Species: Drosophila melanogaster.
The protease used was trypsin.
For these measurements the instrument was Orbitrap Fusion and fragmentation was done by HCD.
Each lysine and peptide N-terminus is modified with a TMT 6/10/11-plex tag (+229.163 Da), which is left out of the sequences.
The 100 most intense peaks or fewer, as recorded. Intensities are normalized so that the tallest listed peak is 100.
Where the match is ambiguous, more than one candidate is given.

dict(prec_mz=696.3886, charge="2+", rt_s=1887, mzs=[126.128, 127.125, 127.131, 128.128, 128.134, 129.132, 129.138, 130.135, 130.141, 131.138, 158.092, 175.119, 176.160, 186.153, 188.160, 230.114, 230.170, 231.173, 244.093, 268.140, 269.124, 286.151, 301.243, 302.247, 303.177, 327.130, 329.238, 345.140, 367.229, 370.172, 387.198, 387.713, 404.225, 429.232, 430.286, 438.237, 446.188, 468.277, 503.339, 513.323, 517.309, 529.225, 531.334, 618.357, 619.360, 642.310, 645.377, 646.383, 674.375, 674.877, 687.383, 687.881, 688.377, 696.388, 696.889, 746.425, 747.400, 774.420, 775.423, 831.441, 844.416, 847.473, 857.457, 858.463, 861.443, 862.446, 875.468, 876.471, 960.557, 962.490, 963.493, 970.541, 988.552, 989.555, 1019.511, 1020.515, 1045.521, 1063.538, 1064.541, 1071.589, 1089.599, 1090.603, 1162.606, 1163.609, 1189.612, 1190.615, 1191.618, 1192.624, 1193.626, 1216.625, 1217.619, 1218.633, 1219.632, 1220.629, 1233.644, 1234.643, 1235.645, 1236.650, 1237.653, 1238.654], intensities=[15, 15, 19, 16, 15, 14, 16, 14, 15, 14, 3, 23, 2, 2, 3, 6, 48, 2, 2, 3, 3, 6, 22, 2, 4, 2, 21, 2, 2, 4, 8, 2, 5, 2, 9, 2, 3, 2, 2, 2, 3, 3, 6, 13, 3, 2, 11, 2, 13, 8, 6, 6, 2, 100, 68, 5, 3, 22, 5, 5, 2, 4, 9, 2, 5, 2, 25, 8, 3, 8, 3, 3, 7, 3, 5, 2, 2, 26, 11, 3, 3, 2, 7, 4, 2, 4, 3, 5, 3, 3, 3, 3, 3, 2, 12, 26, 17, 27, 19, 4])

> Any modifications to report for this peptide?
No, nothing to report.

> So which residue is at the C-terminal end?
R = arginine.

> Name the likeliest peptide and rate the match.
VTTNETITQR
How sure: very strong

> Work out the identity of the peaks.
reporter (126.128), reporter (127.125), reporter (127.131), reporter (128.128), reporter (128.134), reporter (129.132), reporter (129.138), reporter (130.135), reporter (130.141), reporter (131.138), y1-NH3 (158.092), y1 (175.119), int TQ (230.114), whole tag (230.170), whole tag isotope (231.173), int NE (244.093), y2-NH3 (286.151), a1 (301.243), a1 isotope (302.247), y2 (303.177), int TNE-H2O (327.130), b1 (329.238), int TNE (345.140), y3-NH3 (387.198), y3 (404.225), b2 (430.286), int TTNE (446.188), a3 (503.339), b3-H2O (513.323), y4 (517.309), b3 (531.334), y5 (618.357), y5 isotope (619.360), b4 (645.377), b4 isotope (646.383), parent-H2O++ (687.383), parent-H2O++ isotope (687.881), parent-H2O++ 2nd isotope (688.377), parent++ (696.388), parent++ isotope (696.889), a5 (746.425), y6 (747.400), b5 (774.420), b5 isotope (775.423), y7-NH3 (844.416), a6 (847.473), b6-H2O (857.457), b6-H2O isotope (858.463), y7 (861.443), y7 isotope (862.446), b6 (875.468), b6 isotope (876.471), a7 (960.557), y8 (962.490), y8 isotope (963.493), b7-H2O (970.541), b7 (988.552), b7 isotope (989.555), y9-H2O (1045.521), y9 (1063.538), y9 isotope (1064.541), b8-H2O (1071.589), b8 (1089.599), b8 isotope (1090.603)

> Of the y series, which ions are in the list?
y1, y2, y3, y4, y5, y6, y7, y8 and y9.

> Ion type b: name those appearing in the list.
b1, b2, b3, b4, b5, b6, b7 and b8.